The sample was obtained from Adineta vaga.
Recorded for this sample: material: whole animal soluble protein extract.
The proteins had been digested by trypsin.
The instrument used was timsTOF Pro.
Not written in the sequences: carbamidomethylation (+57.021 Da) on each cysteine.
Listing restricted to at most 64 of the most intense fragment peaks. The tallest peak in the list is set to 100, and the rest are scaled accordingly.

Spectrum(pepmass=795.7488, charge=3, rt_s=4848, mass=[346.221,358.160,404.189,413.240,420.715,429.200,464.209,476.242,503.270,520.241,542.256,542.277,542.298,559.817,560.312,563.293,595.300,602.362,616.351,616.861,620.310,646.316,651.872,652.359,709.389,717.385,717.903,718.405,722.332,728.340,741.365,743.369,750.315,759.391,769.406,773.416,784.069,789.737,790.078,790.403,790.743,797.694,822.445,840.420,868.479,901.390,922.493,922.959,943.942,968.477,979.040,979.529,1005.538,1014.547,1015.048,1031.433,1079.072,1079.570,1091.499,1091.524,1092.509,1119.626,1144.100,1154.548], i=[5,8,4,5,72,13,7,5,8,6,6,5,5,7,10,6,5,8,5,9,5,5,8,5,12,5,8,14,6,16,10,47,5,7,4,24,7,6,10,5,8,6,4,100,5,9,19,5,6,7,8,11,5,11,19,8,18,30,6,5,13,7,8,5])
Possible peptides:
* IEEAINVVHLLADQPPVE(me)NDR - more likely than not
* IEEAINVVHLLADQPPVEND(me)R - less likely
These differ only in where the modification sits.
Measured neutral mass: 2384.225 Da
Ion assignments under the best match: 404.189 y3, 413.240 internal LLAD, 420.715 y7 2+, 503.270 b9 2+, 542.256 y9 2+, 559.817 b10 2+, 616.351 b11 2+, 646.316 y5, 651.872 b12 2+, 709.389 b13 2+, 743.369 y6, 759.391 y13 2+, 769.406 b7, 773.416 b14 2+, 789.737 parent-H2O 3+, 790.078 parent-NH3 3+, 840.420 y7, 868.479 b8, 968.477 y8, 1005.538 b9, 1154.548 y10